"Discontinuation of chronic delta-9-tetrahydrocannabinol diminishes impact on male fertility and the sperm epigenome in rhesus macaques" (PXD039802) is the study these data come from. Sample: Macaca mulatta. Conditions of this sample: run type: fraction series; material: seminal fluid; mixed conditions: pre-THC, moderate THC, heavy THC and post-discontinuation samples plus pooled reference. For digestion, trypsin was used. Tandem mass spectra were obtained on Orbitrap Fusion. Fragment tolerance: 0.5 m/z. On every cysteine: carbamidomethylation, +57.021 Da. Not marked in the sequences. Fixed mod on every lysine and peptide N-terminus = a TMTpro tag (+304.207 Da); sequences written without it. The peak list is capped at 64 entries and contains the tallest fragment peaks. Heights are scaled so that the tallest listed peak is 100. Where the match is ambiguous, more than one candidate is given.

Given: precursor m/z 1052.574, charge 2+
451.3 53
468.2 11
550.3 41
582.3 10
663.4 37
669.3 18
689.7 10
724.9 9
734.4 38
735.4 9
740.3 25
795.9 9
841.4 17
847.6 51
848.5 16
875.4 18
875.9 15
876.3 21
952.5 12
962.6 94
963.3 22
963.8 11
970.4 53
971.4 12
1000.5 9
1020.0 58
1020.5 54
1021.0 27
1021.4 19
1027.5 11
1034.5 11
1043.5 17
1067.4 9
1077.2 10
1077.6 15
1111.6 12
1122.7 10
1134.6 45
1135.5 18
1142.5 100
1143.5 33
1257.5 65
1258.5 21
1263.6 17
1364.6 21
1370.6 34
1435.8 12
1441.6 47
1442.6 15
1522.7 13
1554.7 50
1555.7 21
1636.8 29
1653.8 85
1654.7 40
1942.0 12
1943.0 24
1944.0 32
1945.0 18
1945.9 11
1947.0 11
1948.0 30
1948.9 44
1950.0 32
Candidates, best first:
1) YNSATEGN(deam)DIALVK (confidence 99%)
Molecular formula: C80[13C]14H152N18[15N]4O31
Matched intensity: 69%
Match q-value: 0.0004
Stretches of unproven order: none
Peak annotations:
| m/z | ion |
|---|---|
| 451.3 | y1 |
| 468.2 | b1 |
| 550.3 | y2 |
| 582.3 | b2 |
| 663.4 | y3 |
| 669.3 | b3 |
| 734.4 | y4 |
| 735.4 | y4 iso1 |
| 740.3 | b4 |
| 841.4 | b5 |
| 847.6 | y5 |
| 848.5 | y5 iso1 |
| 952.5 | b6-H2O |
| 962.6 | y6 |
| 970.4 | b6 |
| 971.4 | b6 iso1 |
| 1027.5 | b7 |
| 1043.5 | parent-H2O^2+ |
| 1077.6 | y7 |
| 1134.6 | y8 |
| 1135.5 | y8 iso1 |
| 1142.5 | b8 |
| 1143.5 | b8 iso1 |
| 1257.5 | b9 |
| 1258.5 | b9 iso1 |
| 1263.6 | y9 |
| 1364.6 | y10 |
| 1370.6 | b10 |
| 1435.8 | y11 |
| 1441.6 | b11 |
| 1442.6 | b11 iso1 |
| 1522.7 | y12 |
| 1554.7 | b12 |
| 1555.7 | b12 iso1 |
| 1636.8 | y13 |
| 1653.8 | b13 |
| 1654.7 | b13 iso1 |